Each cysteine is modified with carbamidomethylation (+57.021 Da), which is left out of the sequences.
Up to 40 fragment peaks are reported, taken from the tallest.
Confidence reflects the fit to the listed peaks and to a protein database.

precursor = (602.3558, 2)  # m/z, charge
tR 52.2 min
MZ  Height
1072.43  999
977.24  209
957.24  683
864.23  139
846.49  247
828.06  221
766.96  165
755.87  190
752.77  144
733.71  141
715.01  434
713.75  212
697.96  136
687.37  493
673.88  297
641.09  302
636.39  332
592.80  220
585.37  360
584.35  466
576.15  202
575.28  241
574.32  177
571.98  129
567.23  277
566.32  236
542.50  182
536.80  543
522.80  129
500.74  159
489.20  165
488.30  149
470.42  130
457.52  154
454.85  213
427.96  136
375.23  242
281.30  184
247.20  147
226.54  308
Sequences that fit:
* LLLDIFNKDL: 0.99
Modifications: none
Chemical formula: C57H94N12O16
Calculated monoisotopic mass: 1202.6911 Da
Matched intensity: 38%
Backbone bonds with an ion: 7 of 9
Neutral mass: 1202.697 Da
Ions assigned: [(1072.43, "b9"), (957.24, "b8"), (536.80, "b9++ or y9-H2O++"), (715.01, "b6"), (636.39, "y5"), (375.23, "y6++ or y3"), (454.85, "b4"), (977.24, "y8"), (489.20, "y4 or y8++"), (864.23, "y7")]

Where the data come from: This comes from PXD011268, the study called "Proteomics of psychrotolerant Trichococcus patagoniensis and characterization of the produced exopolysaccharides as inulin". Sample origin: Trichococcus patagoniensis. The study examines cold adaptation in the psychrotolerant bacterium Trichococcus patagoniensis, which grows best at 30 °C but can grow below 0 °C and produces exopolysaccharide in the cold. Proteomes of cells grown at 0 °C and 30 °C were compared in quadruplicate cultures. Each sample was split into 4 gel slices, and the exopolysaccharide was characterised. Conditions of this sample: strain: DSM 18806T; material: cells; treatment: growth at 0 °C; extract: French press lysate, in-gel tryptic digest; fraction: gel slice d. Enzyme used for proteolysis: trypsin. Instrument and fragmentation method: LTQ Orbitrap, CID. Expect fragment mass errors of up to 0.5 m/z.